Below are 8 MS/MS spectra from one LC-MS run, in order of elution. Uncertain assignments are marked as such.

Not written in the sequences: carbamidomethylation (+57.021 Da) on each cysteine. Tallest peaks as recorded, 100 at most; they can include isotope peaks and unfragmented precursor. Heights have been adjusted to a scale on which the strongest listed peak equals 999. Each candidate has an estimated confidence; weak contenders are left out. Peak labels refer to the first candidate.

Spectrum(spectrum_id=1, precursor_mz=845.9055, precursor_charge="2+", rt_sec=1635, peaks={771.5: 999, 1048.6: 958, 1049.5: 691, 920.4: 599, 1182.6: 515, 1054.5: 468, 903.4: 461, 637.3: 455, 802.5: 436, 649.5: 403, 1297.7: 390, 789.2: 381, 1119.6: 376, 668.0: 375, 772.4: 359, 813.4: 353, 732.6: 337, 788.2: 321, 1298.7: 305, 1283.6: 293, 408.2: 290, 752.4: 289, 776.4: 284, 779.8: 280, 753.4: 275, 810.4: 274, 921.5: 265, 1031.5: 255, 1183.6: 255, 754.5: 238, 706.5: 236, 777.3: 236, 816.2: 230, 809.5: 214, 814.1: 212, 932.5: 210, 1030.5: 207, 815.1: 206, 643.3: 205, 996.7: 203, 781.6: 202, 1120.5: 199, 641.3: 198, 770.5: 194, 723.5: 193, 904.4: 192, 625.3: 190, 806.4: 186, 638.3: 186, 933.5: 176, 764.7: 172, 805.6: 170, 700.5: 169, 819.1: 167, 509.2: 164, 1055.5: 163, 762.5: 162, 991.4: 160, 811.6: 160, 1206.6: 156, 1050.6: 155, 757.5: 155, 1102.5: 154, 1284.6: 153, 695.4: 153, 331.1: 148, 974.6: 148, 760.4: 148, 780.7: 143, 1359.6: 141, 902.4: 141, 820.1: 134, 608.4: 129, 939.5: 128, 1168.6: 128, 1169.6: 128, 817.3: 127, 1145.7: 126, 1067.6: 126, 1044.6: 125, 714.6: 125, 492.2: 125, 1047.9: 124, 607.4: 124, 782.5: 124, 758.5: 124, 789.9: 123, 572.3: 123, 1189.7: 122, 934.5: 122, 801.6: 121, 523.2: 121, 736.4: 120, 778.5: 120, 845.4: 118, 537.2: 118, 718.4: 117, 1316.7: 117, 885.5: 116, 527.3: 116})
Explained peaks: 408.2 y3 | 523.2 y4 | 637.3 y5 | 752.4 y6 | 1048.6 y9 | 1119.6 y10 | 668.0 y12++ | 732.6 y13++ | 572.3 b5 | 643.3 b6 | 939.5 b9 | 1054.5 b10 | 1168.6 b11 | 1283.6 b12 | 1030.5 y9-H2O | 1031.5 y9-NH3 | 1316.7 y12-H2O | 625.3 b6-H2O | 638.3 y5 iso1 | 1049.5 y9 iso1 | 1055.5 b10 iso1 | 1120.5 y10 iso1 | 1284.6 b12 iso1
Suggested sequence: LNESQAPKADNN[Deamidated]FNK
Confidence in the match: 0.75
Not ruled out: LNESQAKPADNN[Deamidated]FNK (0.05); LNESQAPKADN[Deamidated]NFNK (0.05); LNESQAPKADNNFN[Deamidated]K (0.05)

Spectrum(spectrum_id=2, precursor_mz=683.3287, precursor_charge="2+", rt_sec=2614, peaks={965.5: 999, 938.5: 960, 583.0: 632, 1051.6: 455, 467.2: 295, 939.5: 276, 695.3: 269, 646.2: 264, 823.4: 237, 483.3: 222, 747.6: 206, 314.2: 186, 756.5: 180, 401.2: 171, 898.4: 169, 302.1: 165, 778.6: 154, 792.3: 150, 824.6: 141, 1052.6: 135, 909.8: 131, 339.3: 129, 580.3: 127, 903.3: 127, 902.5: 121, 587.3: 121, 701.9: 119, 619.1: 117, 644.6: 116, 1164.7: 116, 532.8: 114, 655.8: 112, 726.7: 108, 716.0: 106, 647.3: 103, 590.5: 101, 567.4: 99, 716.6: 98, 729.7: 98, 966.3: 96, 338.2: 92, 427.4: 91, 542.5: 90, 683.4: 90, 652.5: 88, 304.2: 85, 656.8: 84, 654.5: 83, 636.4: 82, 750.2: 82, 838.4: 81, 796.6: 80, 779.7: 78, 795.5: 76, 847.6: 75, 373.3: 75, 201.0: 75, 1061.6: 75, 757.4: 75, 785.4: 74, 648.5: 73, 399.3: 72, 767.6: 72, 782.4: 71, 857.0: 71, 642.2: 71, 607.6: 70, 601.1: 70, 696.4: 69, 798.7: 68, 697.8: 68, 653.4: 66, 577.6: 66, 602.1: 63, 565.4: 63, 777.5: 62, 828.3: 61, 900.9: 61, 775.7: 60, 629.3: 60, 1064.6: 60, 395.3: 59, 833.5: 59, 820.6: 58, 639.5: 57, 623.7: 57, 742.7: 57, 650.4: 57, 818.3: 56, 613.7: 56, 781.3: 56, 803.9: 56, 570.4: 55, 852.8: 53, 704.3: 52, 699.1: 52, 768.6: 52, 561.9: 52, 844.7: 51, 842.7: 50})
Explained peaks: 304.2 y2 | 467.2 y3 | 580.3 y4 | 695.3 y5 | 823.4 y6 | 938.5 y7 | 1051.6 y8 | 1164.7 y9 | 583.0 y9++ | 314.2 b3 | 427.4 b4 | 785.4 b7 | 898.4 b8 | 1061.6 b9 | 399.3 a4 | 696.4 y5 iso1 | 824.6 y6 iso1 | 939.5 y7 iso1 | 1052.6 y8 iso1
Suggested sequence: AEIIDQDLYER at M+1
Confidence in the match: 0.90

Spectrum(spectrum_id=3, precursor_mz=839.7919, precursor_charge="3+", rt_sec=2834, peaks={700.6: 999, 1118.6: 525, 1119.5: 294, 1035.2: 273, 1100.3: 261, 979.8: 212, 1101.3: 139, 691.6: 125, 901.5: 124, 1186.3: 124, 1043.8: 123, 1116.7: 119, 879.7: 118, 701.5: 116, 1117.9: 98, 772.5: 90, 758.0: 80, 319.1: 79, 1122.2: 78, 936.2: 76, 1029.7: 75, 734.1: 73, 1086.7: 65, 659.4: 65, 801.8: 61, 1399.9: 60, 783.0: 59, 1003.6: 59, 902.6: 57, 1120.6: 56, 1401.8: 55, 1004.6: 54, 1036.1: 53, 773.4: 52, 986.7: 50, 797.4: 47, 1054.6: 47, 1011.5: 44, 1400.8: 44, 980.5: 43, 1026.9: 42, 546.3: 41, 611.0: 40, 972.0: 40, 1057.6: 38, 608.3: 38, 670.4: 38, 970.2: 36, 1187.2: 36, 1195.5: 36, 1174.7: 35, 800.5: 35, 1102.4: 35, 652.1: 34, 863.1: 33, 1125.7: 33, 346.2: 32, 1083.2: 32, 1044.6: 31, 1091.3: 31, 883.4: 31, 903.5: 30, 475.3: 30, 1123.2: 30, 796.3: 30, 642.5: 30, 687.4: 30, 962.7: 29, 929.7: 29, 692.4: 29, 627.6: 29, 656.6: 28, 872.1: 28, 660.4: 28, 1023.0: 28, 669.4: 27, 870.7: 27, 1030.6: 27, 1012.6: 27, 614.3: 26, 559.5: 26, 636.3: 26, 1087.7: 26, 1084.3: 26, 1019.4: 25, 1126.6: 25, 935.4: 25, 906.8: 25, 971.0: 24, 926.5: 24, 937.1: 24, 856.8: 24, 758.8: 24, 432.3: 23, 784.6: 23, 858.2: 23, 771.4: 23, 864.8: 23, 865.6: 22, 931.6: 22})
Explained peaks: no assignments
Suggested sequence: not identified

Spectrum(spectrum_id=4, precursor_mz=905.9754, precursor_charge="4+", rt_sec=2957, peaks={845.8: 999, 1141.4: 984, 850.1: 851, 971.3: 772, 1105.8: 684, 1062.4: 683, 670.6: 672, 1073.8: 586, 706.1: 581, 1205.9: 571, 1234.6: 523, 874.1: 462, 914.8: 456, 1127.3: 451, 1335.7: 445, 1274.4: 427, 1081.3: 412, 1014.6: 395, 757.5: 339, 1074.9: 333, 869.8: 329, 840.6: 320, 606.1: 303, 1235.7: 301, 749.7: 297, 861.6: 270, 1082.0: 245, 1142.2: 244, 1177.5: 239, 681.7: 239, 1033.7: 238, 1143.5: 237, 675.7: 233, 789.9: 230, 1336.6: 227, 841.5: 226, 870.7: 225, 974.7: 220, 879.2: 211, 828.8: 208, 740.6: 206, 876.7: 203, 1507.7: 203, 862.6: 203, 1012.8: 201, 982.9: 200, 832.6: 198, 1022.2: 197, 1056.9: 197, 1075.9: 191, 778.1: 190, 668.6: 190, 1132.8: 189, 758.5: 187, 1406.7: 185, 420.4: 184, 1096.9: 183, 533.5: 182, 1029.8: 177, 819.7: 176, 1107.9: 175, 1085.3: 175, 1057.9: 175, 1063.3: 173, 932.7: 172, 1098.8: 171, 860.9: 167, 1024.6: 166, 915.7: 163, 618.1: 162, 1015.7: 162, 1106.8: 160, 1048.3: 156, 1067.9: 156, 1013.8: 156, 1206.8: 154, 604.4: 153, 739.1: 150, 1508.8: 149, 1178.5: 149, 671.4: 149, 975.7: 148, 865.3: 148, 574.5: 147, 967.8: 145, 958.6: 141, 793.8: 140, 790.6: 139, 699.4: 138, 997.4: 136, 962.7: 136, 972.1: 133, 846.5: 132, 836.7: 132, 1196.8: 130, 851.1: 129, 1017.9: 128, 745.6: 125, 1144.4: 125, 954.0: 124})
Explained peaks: 420.4 y4 | 533.5 y5 | 757.5 y7 | 1014.6 y9 | 1177.5 y10 | 1234.6 y11 | 1335.7 y12 | 1406.7 y13 | 1507.7 y14 | 840.6 y16++ | 932.7 y18++ | 1033.7 y20++ | 1105.8 y22++ | 1141.4 y23++ | 1205.9 y24++ | 1274.4 y25++ | 850.1 y25+++ | 1081.3 y32+++ | 1127.3 y33+++ | 861.6 b8 | 974.7 b9 | 1073.8 b10 | 606.1 b11++ | 706.1 b13++ | 749.7 b14++ | 778.1 b15++ | 879.2 b17++ | 914.8 b18++ | 971.3 b19++ | 1107.9 b22++ | 869.8 b26+++ | 1048.3 b21-H2O++ | 1098.8 b22-H2O++ | 670.6 b12++ or y6 | 1062.4 y21++ or y31+++ | 758.5 y7 iso1 | 975.7 b9 iso1 | 1015.7 y9 iso1 | 1074.9 b10 iso1 | 1178.5 y10 iso1 | 1235.7 y11 iso1 | 1336.6 y12 iso1 | 1508.8 y14 iso1
Suggested sequence: KLHGLQAILVHEASGTTAITATATGYQESHLSSAR at M+1
Confidence in the match: 0.55
Not ruled out: KLHGLQ[Deamidated]AILVHEASGTTAITATATGYQESHLSSAR (0.10)
The extra dalton could be deamidation or an isotope peak.

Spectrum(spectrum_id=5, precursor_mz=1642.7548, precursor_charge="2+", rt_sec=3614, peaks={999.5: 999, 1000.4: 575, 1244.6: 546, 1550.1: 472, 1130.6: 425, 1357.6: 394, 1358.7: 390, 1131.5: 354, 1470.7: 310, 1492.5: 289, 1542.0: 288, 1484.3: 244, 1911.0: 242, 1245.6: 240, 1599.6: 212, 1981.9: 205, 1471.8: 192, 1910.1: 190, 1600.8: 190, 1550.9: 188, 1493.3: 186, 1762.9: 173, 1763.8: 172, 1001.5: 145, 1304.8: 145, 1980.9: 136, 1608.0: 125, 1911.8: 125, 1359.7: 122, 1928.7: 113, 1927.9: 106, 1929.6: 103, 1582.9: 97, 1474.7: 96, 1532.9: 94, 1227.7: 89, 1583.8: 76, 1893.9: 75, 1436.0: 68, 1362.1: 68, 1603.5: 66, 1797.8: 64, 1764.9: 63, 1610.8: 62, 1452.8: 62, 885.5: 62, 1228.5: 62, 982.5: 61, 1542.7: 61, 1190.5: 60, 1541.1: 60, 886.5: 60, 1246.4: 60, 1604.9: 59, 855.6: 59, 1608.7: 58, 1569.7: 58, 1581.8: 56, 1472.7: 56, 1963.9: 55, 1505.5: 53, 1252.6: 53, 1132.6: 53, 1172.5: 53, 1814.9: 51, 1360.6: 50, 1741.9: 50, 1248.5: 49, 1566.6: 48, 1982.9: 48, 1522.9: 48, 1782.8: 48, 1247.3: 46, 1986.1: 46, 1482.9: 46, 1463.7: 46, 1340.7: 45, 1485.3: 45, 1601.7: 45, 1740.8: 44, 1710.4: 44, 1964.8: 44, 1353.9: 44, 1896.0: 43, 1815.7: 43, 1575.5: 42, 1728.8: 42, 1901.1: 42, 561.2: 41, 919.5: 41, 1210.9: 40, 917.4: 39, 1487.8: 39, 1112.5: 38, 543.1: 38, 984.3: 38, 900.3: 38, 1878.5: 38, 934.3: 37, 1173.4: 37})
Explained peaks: 561.2 y4 | 999.5 y8 | 1130.6 y9 | 1244.6 y10 | 1357.6 y11 | 1470.7 y12 | 1599.6 y13 | 1762.9 y14 | 1910.1 y15 | 1980.9 y16 | 1492.5 y24++ | 1550.1 y25++ | 934.3 b8 | 1190.5 b10 | 1814.9 b15 | 1927.9 b16 | 885.5 y7-NH3 | 1340.7 y11-NH3 | 1452.8 y12-H2O | 1581.8 y13-H2O | 1582.9 y13-NH3 | 1963.9 y16-NH3 | 917.4 b8-NH3 | 1172.5 b10-H2O | 1797.8 b15-NH3 | 1304.8 y21++ or b11 | 1000.4 y8 iso1 | 1131.5 y9 iso1 | 1245.6 y10 iso1 | 1358.7 y11 iso1 | 1471.8 y12 iso1 | 1583.8 y13-NH3 iso1 | 1600.8 y13 iso1 | 1763.8 y14 iso1 | 1815.7 b15 iso1 | 1911.0 y15 iso1 | 1928.7 b16 iso1 | 1964.8 y16-NH3 iso1 | 1981.9 y16 iso1
Suggested sequence: ADNNFN[Deamidated]KEQQNAFYEILNMPNLNEEQR
Confidence in the match: 0.75
Not ruled out: ADN[Deamidated]NFNKEQQNAFYEILNMPNLNEEQR (0.10); ADNN[Deamidated]FNKEQQNAFYEILNMPNLNEEQR (0.05)
These differ only in where the modification sits.

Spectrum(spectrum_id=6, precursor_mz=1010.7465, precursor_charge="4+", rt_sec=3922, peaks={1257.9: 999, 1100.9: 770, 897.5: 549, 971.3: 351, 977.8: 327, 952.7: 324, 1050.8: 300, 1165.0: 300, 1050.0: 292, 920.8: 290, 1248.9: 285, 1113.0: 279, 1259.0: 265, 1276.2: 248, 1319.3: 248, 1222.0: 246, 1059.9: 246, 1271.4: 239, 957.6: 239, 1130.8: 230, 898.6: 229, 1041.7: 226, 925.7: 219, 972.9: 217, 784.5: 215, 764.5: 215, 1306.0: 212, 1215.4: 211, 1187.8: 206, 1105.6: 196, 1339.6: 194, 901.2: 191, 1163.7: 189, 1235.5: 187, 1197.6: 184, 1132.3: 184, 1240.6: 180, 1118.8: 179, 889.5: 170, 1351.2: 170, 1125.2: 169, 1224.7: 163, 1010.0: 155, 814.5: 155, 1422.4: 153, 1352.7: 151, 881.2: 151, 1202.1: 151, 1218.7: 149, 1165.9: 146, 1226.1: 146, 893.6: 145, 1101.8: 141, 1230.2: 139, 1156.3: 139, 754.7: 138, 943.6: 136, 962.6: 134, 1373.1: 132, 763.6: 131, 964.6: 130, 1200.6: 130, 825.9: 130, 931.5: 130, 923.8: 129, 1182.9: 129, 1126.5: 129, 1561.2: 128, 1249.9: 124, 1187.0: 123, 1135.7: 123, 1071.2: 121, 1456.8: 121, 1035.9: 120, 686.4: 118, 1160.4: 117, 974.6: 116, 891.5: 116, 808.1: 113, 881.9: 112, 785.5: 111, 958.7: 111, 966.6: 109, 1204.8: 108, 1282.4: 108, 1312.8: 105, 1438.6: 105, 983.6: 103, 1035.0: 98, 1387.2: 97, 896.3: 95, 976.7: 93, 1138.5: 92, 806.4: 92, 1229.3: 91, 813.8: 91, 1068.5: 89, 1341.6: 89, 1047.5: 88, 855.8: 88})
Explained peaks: 889.5 y7 | 1100.9 y20++ | 1229.3 y22++ | 1257.9 y23++ | 1105.6 b10 | 1339.6 b12 | 763.6 b13++ | 971.3 b17++ | 1035.0 b19++
Suggested sequence: VNPSQTHNNLYAWGQETGAPILTDDVSLQVFMDHLK at M+1
Confidence in the match: 0.55
Not ruled out: VNPSQTHNNLYAWGQETGAPILTDDVSLQ[Deamidated]VFMDHLK (0.25)

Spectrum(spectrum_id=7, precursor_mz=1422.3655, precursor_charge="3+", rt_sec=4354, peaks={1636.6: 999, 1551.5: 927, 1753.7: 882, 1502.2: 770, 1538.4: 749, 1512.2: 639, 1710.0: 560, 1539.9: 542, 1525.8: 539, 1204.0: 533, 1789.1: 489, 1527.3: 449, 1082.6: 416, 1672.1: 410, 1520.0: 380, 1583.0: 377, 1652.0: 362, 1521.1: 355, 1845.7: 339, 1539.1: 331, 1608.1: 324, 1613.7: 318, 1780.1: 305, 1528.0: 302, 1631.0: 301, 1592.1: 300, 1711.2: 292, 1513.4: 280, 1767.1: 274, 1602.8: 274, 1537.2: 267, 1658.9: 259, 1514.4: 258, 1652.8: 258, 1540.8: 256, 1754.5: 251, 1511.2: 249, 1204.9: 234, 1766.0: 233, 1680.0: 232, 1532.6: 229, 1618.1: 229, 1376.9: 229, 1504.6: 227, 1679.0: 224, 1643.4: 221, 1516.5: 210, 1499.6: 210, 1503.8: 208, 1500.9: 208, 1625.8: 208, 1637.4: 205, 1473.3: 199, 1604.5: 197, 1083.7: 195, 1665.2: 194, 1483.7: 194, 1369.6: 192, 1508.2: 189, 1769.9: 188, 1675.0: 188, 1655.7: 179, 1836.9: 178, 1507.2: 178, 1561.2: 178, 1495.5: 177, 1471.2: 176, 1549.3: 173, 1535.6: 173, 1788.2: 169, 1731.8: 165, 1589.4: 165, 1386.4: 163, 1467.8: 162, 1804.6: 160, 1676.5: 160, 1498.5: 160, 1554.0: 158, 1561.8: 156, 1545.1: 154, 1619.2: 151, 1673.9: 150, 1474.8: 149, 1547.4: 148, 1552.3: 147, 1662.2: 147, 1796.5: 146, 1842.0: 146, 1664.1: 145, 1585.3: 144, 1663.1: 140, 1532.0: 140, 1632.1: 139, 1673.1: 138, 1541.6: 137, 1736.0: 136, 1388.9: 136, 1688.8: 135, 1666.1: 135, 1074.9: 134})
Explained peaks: 1082.6 y9 | 1554.0 y13 | 1766.0 y15 | 1386.4 y23++ | 1508.2 y25++ | 1608.1 y27++ | 1845.7 y32++ | 1592.1 b29++ | 1083.7 y9 iso1 | 1767.1 y15 iso1
Suggested sequence: ESASSILASFGLSN[Deamidated]EDLEELSRYPDEQLTPENMPLILR
Confidence in the match: 0.50
Not ruled out: ESASSILASFGLSNEDLEELSRYPDEQ[Deamidated]LTPENMPLILR (0.05)
These differ only in where the modification sits.

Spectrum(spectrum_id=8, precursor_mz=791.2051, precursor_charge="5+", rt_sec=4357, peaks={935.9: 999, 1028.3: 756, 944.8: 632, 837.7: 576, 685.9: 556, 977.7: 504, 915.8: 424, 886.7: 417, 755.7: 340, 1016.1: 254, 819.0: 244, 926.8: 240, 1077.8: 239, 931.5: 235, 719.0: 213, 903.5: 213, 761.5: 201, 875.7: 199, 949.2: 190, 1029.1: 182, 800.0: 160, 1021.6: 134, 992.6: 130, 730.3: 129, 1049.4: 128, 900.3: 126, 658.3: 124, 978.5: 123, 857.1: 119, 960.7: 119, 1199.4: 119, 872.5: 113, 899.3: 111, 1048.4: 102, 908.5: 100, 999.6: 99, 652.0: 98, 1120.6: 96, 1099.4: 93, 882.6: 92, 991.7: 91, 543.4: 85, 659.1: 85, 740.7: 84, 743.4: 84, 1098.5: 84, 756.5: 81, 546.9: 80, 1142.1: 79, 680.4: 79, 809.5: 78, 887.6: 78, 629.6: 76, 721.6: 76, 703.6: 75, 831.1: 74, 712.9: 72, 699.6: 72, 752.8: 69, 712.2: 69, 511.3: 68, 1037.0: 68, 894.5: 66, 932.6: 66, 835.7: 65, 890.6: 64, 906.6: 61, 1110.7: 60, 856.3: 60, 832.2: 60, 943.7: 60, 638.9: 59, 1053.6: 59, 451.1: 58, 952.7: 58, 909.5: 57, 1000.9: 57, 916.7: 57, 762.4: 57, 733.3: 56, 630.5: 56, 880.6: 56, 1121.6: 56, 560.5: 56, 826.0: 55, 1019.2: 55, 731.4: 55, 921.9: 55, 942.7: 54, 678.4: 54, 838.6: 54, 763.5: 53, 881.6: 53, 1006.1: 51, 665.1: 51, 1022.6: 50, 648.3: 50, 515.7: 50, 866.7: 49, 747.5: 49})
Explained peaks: 730.3 y7 | 900.3 y9 | 819.0 y16++ | 875.7 y17++ | 685.9 y20+++ | 1077.8 y21++ | 719.0 y21+++ | 1199.4 y23++ | 800.0 y23+++ | 837.7 y24+++ | 886.7 y25+++ | 915.8 y26+++ | 944.8 y27+++ | 1016.1 y29+++ | 906.6 b7 | 1021.6 b8 | 1120.6 b9 | 999.6 b17++ | 899.3 b24+++ or b15++ | 949.2 y18++ or b16++ | 977.7 y19++ or y28+++ | 1028.3 y20++ or b18++ | 731.4 y7 iso1 | 1022.6 b8 iso1 | 1121.6 b9 iso1
Suggested sequence: LVEWHQLDVSSFLDQVTGFLGEHGQLDGLSSSPPKK at M+1
Confidence in the match: 0.80

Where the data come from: Sample species: Homo sapiens. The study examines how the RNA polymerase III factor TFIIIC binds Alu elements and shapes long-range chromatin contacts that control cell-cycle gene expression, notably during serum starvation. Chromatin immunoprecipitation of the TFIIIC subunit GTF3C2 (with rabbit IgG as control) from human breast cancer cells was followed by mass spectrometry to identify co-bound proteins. Formaldehyde cross-linked cells, sonicated chromatin, immunoprecipitation with anti-GTF3C2 or IgG on protein A beads, on-bead LysC/trypsin digestion, C18 desalting; nano-LC C18 60-min gradient, LTQ Orbitrap Velos Pro, positive DDA, CID top10. The sample: extract: chromatin immunoprecipitation, on-bead tryptic digest. For digestion, trypsin was used. MS2 spectra: CID, acquired on LTQ Orbitrap Velos. Fragment masses are of low resolution, good to about 0.5 m/z.